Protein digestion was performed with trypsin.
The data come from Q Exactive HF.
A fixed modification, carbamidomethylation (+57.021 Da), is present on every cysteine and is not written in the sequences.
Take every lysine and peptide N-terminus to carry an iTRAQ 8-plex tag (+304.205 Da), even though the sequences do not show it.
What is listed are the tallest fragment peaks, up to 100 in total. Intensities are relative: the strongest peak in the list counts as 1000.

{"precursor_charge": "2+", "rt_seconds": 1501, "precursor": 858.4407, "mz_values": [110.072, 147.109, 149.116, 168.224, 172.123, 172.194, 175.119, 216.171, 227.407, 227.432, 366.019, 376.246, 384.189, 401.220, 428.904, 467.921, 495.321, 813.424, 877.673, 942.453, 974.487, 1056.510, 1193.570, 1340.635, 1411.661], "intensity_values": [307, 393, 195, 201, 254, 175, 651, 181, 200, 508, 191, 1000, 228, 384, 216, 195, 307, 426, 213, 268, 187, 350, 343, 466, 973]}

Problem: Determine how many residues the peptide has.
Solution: Number of residues: 12.

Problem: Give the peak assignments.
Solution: y1 at 175.119; y7 at 813.424; y9 at 1056.510; y10 at 1193.570; y11 at 1340.635; y3-NH3 at 384.189; a2 at 495.321; imm H at 110.072

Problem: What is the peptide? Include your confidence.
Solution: AFHNEAQVNPER
How sure: very strong
Runners-up: none close

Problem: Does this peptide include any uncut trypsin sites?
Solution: Missed sites: 0.

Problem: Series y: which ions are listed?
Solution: y1, y7, y9, y10 and y11.

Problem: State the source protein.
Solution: T-complex protein 1 subunit alpha (TCP1, A0A452EVX4), residues 469 to 480.

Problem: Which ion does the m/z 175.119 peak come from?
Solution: The peak at m/z 175.119 is y1: the last residue (R), charge 1+.